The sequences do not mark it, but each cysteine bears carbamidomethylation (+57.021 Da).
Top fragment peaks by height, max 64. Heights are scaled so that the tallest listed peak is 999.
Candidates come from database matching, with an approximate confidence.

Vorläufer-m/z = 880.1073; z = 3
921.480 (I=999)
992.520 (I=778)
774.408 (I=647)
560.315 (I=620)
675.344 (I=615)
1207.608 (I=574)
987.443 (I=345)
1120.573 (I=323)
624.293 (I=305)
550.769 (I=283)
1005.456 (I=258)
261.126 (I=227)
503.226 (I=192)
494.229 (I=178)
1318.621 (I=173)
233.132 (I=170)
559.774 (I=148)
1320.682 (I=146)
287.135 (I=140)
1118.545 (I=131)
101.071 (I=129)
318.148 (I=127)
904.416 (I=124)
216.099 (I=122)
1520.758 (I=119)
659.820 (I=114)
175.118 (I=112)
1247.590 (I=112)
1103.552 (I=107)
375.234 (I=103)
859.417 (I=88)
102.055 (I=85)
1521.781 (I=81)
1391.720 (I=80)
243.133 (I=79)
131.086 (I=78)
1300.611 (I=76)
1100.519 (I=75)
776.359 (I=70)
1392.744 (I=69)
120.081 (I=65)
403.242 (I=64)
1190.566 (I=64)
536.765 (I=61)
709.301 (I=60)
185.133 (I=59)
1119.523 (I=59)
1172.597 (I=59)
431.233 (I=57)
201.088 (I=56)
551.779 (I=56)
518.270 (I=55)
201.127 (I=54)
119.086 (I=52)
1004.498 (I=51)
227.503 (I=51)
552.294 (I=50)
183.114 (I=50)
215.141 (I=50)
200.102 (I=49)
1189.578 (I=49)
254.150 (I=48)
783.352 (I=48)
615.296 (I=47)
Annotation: 101.071: immonium Q | 102.055: immonium E | 120.081: immonium F | 175.118: y1 | 200.102: int. QA | 201.088: int. EA | 215.141: int. TI | 216.099: int. SQ | 233.132: a2 | 243.133: int. IE | 254.150: b3-CH4SO | 261.126: b2 | 287.135: int. SQA | 318.148: b3 | 375.234: y3 | 431.233: b4 | 518.270: b5 | 551.779: y10-H2O(2+) | 560.315: y5 | 675.344: y6 | 774.408: y7 | 776.359: b7 | 904.416: b8 | 921.480: y8 | 987.443: b9-H2O | 992.520: y9 | 1005.456: b9 | 1100.519: b10-H2O | 1103.552: y10-NH3 | 1118.545: b10 | 1120.573: y10 | 1189.578: y22(2+) | 1190.566: y11-NH3 | 1207.608: y11 | 1247.590: b11 | 1300.611: b12-H2O | 1318.621: b12 | 1320.682: y12 | 1391.720: y13 | 1520.758: y14
Best match: M[Oxidation]LGLSQ[Deamidated]EQTIEALSQAFVDGQSLR - 0.85; or M[Oxidation]LGLSQEQ[Deamidated]TIEALSQAFVDGQSLR - 0.15
The fragments leave the site open.
Modifications: oxidation on M1 and deamidation on Q6; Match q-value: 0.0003; Measured neutral mass: 2637.300 Da; Order not fixed by the main ion series: M1-L2, Q6-E7, G20-Q21, S22-L23

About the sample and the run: Organism(s): Saccharomyces cerevisiae. Mitochondria solubilised in digitonin for blue-native PAGE slices, or in Laemmli buffer for SDS-PAGE sections; in-gel tryptic digestion; nano-LC C18 reversed phase; Orbitrap Exploris 480, positive mode, data-dependent HCD MS/MS, label-free. Sample details: material: mitochondria. The proteins were cleaved with trypsin. Analysis was carried out on Orbitrap Exploris 480.